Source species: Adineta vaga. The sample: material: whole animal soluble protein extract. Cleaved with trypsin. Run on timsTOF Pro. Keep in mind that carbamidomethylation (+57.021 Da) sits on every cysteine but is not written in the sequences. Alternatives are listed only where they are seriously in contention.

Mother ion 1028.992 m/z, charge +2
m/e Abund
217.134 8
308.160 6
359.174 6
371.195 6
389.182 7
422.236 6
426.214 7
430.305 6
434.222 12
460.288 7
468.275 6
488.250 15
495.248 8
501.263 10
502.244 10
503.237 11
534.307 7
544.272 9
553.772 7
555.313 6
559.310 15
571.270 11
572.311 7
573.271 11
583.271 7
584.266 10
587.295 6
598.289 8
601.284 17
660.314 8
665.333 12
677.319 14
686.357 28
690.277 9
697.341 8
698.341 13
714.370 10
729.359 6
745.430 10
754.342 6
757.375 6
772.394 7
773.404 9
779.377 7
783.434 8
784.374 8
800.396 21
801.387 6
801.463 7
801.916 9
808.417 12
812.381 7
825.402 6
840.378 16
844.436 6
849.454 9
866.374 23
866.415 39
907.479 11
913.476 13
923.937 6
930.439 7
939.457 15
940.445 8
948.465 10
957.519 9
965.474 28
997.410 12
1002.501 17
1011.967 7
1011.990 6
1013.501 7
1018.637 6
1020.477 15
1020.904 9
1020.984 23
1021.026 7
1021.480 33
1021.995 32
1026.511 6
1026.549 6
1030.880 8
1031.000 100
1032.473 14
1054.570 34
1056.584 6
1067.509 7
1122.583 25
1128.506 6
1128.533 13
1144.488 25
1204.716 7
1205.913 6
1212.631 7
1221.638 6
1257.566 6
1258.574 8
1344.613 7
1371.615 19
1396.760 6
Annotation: -
Ranking: unidentified